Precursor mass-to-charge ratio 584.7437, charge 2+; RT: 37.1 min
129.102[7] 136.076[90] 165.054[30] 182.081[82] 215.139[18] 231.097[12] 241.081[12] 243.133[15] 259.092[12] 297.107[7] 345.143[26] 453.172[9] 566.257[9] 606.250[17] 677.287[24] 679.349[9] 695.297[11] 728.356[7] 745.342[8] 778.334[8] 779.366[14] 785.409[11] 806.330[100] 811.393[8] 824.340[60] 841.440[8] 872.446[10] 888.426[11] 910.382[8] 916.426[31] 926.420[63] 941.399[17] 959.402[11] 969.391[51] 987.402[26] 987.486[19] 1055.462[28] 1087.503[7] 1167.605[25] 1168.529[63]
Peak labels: 182.081 (y1), 345.143 (y2), 259.092 (b2), 695.297 (b6), 824.340 (b7), 987.402 (b8), 241.081 (b2-H2O), 606.250 (b5-H2O), 677.287 (b6-H2O), 806.330 (b7-H2O), 969.391 (b8-H2O), 231.097 (a2), 959.402 (a8), 453.172 (internal DHAE), 136.076 (Imm-Y)
Potential peptides:
- EEIDHAEYY (99%)
Monoisotopic mass: 1167.4720 Da | Precursor error: +0.7 ppm | Intensity explained: 55% | Backbone bonds with an ion: 4 of 8 | Taxon: Homo sapiens | Precursor neutral mass: 1167.473 Da
Further peaks fit a co-eluting peptide: LEDGRTLSDY (2+, m/z 584.78): 243.133 (b2), 297.107 (y2), 785.409 (b7), 811.393 (y7), 872.446 (b8), 926.420 (y8), 1055.462 (y9)

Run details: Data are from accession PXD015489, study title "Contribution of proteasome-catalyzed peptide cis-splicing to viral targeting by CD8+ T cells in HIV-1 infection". The material is from Homo sapiens. Recorded for this sample: strain: C8166; material: T cell line cells; treatment: HIV-1 IIIB infection; extract: HLA class I-bound peptides (W6/32 immunoprecipitation). Protease treatment was omitted before the peptides were measured. Mass spectrometer used: Orbitrap Fusion Lumos.